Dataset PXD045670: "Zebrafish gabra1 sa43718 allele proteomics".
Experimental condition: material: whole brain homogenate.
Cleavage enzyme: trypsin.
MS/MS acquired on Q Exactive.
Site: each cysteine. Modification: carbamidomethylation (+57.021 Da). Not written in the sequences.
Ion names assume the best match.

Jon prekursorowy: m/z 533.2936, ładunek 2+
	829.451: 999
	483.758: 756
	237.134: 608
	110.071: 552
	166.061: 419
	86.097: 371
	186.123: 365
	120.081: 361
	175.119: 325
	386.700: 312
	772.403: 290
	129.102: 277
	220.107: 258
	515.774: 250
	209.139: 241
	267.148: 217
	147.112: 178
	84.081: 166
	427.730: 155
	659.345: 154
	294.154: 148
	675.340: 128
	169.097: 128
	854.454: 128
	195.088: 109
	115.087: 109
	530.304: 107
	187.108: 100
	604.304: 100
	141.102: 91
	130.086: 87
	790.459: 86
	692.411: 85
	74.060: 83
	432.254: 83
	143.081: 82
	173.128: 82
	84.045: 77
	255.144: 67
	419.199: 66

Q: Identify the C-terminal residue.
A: Arginine, symbol R.

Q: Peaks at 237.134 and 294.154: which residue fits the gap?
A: A residue mass of 57.021, that of glycine (G), matches the observed gap of 57.020.

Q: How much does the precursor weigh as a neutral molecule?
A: Neutral mass: 1064.573 Da; formula: (m/z − 1.00728) × 2.

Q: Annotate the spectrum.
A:
m/z 84.05: immonium E-H2O
m/z 86.10: immonium L/I
m/z 110.07: immonium H
m/z 175.12: y1
m/z 195.09: int HG
m/z 209.14: a2
m/z 237.13: b2
m/z 294.15: b3
m/z 483.76: y8++
m/z 530.30: y4
m/z 659.35: y5
m/z 829.45: y7

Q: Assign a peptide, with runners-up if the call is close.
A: VHGLELQNR (0.99)

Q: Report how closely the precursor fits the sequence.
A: We calculate m/z 533.2936, so the error is 0.0 ppm.